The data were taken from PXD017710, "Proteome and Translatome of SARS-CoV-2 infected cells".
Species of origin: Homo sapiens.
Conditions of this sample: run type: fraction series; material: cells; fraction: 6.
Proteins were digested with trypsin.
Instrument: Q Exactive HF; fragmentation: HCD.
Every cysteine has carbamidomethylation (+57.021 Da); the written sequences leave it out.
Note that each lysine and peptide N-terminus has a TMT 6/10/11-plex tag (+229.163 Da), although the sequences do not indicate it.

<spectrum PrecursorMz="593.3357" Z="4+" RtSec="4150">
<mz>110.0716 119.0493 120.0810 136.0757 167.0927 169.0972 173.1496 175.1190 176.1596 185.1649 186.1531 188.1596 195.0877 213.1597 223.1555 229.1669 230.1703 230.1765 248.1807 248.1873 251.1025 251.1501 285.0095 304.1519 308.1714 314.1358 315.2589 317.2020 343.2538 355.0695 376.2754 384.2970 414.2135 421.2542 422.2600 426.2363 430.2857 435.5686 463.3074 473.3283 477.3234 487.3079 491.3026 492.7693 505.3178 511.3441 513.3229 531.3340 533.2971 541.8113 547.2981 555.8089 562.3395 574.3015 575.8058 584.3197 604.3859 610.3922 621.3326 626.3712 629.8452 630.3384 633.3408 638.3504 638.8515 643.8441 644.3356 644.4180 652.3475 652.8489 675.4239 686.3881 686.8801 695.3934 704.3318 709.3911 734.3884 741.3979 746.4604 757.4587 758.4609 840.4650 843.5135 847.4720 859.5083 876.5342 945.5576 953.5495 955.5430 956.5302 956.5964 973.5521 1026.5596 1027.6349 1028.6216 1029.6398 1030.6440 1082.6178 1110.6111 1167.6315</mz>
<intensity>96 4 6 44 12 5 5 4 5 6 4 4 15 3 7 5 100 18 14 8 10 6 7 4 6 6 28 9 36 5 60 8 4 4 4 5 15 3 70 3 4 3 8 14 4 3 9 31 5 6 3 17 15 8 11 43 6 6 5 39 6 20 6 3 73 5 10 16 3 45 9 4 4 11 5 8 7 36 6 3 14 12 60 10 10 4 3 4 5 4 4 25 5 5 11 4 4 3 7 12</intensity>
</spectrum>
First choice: SLTLNTNHGHILVDYSK (confidence 0.99)
Modifications: only the fixed ones | Elemental formula: C100[13C]8H174N26[15N]2O31 | Calculated mass: 2369.3109 Da | Precursor error: +1.2 ppm | Explained intensity: 61% | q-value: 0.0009 | Taxon: Homo sapiens | Measured neutral mass: 2369.314 Da | Termini: one end was not made by the enzyme | Order not fixed by the main ion series: none
Peak annotations:
- tag ion, 230.17
- imm. H, 110.07
- y2, 463.31
- y1, 376.28
- b10^2+, 652.85
- imm. Y, 136.08
- b9^2+, 584.32
- y3, 626.37
- y4, 741.40
- b3, 531.33
- b7, 973.55
- b8^2+, 555.81
- b4, 644.42
- internal-HG, 195.09
- b2, 430.29
- b5, 758.46
- y5, 840.47
- b9, 1167.63
- internal-HG-CO, 167.09
- b9-NH3^2+, 575.81
- internal-YS, 251.10
- b6, 859.51
- b10-NH3^2+, 644.34
- b1, 317.20
- b3-H2O, 513.32
- b11^2+, 709.39
- internal-HI-CO, 223.16
- b8, 1110.61
- internal-HI, 251.15
- internal-GHI, 308.17
- internal-LV-CO, 185.16
- b10-H2O^2+, 643.84
- b7-H2O, 955.54
- y6, 953.55
- b7-NH3, 956.53
- internal-GHIL, 421.25
- b10^3+, 435.57
- internal-LV, 213.16
- a7, 945.56
- b8-NH3^2+, 547.30
- a8, 1082.62